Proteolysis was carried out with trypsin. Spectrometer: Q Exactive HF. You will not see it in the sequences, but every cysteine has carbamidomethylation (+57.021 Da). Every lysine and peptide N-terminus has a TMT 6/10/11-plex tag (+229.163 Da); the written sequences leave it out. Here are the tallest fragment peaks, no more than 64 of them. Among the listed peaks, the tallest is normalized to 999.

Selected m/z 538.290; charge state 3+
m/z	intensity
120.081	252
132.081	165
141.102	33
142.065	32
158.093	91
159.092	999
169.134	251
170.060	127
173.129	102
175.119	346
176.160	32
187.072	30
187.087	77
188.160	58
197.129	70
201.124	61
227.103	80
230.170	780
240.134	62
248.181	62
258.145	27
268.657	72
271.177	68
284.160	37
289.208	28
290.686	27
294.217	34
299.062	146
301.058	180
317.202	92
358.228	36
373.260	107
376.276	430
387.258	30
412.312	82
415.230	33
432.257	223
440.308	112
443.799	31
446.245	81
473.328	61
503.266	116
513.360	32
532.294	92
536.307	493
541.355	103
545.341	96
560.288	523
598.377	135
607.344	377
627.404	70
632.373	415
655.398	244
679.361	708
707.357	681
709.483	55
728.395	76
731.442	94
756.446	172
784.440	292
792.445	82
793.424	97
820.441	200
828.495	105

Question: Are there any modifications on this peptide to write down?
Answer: Negative.

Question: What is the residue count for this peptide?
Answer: The peptide is 10 residues long.

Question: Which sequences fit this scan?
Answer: SEGGFIWACK
Confidence: confident
Alternative assignments: none close

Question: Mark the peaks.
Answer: immonium F = 120.081 | immonium W = 159.092 | internal EG = 187.072 | intact tag = 230.170 | y2++ = 268.657 | a1 = 289.208 | b1 = 317.202 | y1 = 376.276 | b2 = 446.245 | b3 = 503.266 | a4 = 532.294 | y2 = 536.307 | b4 = 560.288 | y3 = 607.344 | a5 = 679.361 | b5 = 707.357 | a6 = 792.445 | y4 = 793.424 | b6 = 820.441